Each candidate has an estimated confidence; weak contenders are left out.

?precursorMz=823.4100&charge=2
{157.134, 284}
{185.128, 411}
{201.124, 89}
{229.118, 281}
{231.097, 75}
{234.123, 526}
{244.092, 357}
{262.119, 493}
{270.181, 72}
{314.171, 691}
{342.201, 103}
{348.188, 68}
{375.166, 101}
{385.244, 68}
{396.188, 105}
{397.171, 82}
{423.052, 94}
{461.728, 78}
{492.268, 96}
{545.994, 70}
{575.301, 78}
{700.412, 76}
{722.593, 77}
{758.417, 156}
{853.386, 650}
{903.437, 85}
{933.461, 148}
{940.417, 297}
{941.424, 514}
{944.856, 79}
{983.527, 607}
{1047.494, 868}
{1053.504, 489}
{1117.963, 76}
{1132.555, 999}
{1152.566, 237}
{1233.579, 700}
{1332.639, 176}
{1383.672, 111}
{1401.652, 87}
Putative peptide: ALEVWGSQEALEDAK
P(correct): 0.90
Formula: C72H112N18O26
Monoisotopic mass: 1644.7995 Da
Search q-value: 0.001
Source protein: DNA repair protein complementing XP-A cells homolog (Xpa, Q64267)
Position in protein: 189-203
Organism: Mus musculus
Precursor neutral mass: 1644.805 Da
Fragment annotation: 575.301 = y5 | 903.437 = y8 | 1047.494 = y10 | 1233.579 = y11 | 1332.639 = y12 | 185.128 = b2 | 314.171 = b3 | 201.124 = y2-NH3 | 1053.504 = b10-H2O | 157.134 = a2 | 342.201 = internal-LEV

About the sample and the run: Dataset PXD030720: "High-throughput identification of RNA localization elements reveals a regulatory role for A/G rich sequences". Sample origin: Mus musculus. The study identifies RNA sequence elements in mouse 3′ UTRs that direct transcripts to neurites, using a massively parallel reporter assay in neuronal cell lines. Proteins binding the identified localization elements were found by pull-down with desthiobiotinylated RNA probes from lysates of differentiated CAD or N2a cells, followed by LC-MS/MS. Experimental condition: material: RNA pull-down eluate from differentiated neuronal cell lysate; extract: desthiobiotinylated RNA affinity purification. Protease for the digest: trypsin. The mass spectrometer was Q Exactive HF. The software merged each recognised isotope cluster into one peak at charge 1.